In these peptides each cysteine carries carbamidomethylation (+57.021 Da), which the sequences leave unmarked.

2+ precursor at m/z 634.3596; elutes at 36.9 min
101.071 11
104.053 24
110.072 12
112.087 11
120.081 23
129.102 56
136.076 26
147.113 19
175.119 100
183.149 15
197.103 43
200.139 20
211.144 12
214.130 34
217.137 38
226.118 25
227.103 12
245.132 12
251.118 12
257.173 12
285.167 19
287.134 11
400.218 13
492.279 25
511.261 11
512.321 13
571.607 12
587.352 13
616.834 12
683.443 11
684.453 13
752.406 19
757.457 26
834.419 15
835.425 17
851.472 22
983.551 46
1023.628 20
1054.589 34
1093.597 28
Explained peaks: y1 at 175.119; y9 at 983.551; b2-NH3 at 197.103; b2 at 214.130; y10 at 1054.589; b11 at 1093.597; y7 at 757.457; y9++ at 492.279; b9 at 851.472; b8 at 752.406; b3 at 285.167; y5 at 587.352; y3-NH3 at 400.218; PE internal at 227.103; a3 at 257.173; b5 at 511.261; y2-NH3 at 287.134; Imm-R-NH3 at 112.087
Best hit: GRAPEAVAVLER
Confidence: confident
Elemental formula: C54H94N18O17 | Error: +0.2 ppm | Matched intensity: 53% | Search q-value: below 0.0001 | Source protein: Adventurous gliding motility protein AgmK (agmK, Q1D2V1) | Protein positions: 118-129 | Neutral mass: 1266.705 Da | Residues whose order the peaks leave open: G1-R2, P4-E5, A6-V7, L10-E11

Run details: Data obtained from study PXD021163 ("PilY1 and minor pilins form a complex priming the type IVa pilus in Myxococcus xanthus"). The sample derives from Myxococcus xanthus DK 1622. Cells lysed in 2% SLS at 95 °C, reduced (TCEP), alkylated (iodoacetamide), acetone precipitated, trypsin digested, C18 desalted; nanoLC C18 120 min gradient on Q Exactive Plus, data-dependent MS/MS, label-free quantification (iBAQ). Experimental condition: strain: DK1622 derivative. Proteolytic enzyme: trypsin.